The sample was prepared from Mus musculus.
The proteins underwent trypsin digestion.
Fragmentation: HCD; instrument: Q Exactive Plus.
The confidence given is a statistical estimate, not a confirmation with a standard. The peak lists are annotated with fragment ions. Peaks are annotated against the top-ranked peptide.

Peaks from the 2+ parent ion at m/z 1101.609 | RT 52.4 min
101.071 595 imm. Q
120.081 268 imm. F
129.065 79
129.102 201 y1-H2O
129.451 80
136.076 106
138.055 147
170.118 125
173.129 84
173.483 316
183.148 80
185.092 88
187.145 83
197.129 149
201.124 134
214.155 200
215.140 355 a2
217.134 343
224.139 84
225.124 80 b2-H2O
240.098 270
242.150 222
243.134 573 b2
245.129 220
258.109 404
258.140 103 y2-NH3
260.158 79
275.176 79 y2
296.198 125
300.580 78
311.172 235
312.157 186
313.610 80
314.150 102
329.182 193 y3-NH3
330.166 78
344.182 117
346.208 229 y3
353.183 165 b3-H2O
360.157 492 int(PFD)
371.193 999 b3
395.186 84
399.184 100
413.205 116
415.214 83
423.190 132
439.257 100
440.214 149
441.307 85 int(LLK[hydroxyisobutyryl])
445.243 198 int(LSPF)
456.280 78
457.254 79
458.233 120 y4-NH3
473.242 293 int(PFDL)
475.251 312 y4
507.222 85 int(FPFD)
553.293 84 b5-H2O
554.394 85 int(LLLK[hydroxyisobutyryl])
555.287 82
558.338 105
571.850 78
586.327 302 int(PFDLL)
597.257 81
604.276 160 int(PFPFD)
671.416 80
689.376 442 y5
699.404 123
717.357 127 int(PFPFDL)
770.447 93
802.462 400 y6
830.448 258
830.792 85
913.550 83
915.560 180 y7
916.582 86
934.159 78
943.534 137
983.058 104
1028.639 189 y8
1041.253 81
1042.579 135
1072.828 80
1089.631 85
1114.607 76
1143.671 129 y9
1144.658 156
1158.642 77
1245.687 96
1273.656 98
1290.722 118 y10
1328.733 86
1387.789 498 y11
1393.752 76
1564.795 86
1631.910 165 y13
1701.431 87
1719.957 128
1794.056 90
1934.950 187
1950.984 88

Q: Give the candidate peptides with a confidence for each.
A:
  IEQLSPFPFDLLLK[hydroxyisobutyryl]EAQK | 0.90

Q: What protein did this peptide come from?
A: 2-oxoglutarate dehydrogenase complex component E1 (Ogdh, Q60597), residues 930 to 947.

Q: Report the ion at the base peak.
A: Ion b3 is the peak at m/z 371.193: the first 3 residues (IEQ), charge 1+.

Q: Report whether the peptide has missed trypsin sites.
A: Zero.